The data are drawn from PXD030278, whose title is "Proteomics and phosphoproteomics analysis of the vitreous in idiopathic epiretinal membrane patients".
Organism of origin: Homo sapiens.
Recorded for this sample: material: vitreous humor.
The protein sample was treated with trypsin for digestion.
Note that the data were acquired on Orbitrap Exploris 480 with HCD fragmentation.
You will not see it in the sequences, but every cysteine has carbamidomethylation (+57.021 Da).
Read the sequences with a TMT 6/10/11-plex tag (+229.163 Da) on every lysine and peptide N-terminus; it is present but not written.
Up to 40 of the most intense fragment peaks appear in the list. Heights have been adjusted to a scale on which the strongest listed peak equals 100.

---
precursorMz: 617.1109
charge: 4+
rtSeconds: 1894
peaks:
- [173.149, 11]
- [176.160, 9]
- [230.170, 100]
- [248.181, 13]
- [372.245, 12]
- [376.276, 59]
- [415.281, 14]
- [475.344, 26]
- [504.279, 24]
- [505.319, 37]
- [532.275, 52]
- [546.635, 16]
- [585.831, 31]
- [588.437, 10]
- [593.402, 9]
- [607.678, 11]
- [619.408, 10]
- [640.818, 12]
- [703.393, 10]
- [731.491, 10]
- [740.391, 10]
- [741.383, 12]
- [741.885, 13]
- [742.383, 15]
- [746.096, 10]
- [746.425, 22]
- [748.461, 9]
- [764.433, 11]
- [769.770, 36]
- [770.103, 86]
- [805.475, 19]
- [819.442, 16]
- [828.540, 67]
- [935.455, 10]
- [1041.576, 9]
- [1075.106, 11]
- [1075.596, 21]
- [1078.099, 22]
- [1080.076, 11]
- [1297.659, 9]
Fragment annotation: -
Top candidate: unidentified